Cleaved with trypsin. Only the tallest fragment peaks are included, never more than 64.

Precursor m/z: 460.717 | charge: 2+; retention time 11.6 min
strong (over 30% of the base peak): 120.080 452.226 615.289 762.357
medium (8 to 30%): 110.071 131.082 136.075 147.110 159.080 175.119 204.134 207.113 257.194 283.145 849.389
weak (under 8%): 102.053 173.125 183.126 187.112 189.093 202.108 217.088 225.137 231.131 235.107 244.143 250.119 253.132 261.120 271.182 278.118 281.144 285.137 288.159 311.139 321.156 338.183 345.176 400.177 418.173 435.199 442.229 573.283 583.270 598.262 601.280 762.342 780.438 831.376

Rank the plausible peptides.
ASFYNYR
Chance of being right: 99%

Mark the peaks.
y1 175.119 | y2 338.183 | y3 452.226 | y4 615.289 | y5 762.357 | y6 849.389 | y2-NH3 321.156 | y3-NH3 435.199 | y4-NH3 598.262 | y6-H2O 831.376 | a2 131.082 | int. SF-CO 207.113 | int. SF 235.107 | int. FY-CO 283.145 | int. FY 311.139 | imm(F) 120.080 | imm(Y) 136.075

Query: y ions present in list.
y1, y2, y3, y4, y5 and y6.

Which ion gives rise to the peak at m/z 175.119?
The peak at m/z 175.119 comes from y1, that is, the last residue (R), charge 1+.

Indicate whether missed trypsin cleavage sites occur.
Count: 0.